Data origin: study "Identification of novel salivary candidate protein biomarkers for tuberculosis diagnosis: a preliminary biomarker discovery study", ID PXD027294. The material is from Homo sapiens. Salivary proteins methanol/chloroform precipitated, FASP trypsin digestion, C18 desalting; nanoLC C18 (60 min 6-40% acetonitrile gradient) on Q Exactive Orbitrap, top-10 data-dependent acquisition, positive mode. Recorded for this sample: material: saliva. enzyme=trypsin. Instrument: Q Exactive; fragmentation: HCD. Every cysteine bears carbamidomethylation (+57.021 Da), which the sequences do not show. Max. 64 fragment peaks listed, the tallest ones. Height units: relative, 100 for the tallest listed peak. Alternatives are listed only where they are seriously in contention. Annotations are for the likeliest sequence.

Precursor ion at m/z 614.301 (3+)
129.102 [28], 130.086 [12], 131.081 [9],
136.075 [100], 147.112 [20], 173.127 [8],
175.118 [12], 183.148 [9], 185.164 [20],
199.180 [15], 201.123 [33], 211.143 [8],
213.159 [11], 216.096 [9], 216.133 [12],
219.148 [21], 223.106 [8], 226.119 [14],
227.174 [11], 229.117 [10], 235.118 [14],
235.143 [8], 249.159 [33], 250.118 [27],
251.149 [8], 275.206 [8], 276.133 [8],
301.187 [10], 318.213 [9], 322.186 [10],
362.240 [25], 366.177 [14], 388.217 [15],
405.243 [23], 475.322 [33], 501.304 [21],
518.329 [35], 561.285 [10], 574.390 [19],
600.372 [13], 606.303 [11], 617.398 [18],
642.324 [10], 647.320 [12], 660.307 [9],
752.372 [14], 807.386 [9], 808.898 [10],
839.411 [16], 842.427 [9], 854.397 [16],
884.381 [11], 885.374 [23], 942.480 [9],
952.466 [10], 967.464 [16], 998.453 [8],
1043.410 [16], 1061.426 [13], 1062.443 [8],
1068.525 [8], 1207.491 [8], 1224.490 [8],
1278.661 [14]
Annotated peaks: y1+ +K = 147.112, y2+ +K[Carbamyl] = 318.213, y3+ +S = 405.243, y4+ +L = 518.329, y5+ +V = 617.398, b5+ = 642.324, b9+ = 1061.426, b10+ +Y = 1224.490, y1-H2O+ = 129.102, y1-NH3+ = 130.086, y2-NH3+ = 301.187, y3-NH3+ = 388.217, y4-NH3+ = 501.304, y5-NH3+ = 600.372, y11-NH3++ = 660.307, b9-H2O+ = 1043.410, a2+ = 249.159, internal DLH = 366.177, imm(Y) = 136.075
ID: LYDLHGDCSYVLSK[Carbamyl]K
Conf.: fairly high
Elemental formula: C81H125N21O26S
Share of listed intensity explained: 41%
Bonds covered: 7 of 14
From protein: Mucin-5B (MUC5B, Q9HC84)
Protein's organism: Homo sapiens
Observed mass: 1839.881 Da
Residues whose order the peaks leave open: L1-H5, G6-S9